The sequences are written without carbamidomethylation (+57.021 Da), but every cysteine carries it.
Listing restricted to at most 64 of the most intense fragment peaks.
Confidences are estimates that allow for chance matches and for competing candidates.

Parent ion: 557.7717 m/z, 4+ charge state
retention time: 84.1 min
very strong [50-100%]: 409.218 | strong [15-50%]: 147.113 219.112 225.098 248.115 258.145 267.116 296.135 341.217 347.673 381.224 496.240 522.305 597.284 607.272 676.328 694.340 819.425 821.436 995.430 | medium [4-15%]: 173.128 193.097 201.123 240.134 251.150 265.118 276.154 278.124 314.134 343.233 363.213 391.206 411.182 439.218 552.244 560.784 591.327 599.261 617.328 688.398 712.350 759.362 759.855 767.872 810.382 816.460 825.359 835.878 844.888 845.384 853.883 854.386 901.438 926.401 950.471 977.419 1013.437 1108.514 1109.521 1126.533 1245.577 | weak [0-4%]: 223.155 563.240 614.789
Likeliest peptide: HSAIISTCLHLGEDPTGYEK, probability 99%
Modifications: only the fixed ones; Formula: C96H150N26O33S; Protein match: Asparaginase (B9G79_06840, A0A1Z3N788); Position in protein: 140-159; Protein's organism: Bdellovibrio bacteriovorus; Observed mass: 2227.058 Da
Assigned peaks:
147.113,y1
276.154,y2
439.218,y3
496.240,y4
597.284,y5
694.340,y6
347.673,y6^2
995.430,y9
1108.514,y10
1245.577,y11
759.855,y13^2
853.883,y15^2
225.098,b2
296.135,b3
409.218,b4
522.305,b5
560.784,b10^2
617.328,b11^2
767.872,b14^2
258.145,y2-H2O
676.328,y6-H2O
977.419,y9-H2O
844.888,y15-H2O^2
845.384,y15-NH3^2
278.124,b3-H2O
391.206,b4-H2O
591.327,b6-H2O
381.224,a4
173.128,internal IS-CO
201.123,internal IS
223.155,internal LH-CO
251.150,internal LH
314.134,internal DPT
411.182,internal CLH
854.386,y15^2+i
1109.521,y10+i

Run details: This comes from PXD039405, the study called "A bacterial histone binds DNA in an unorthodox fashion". enzyme=trypsin. Fragmentation technique: HCD.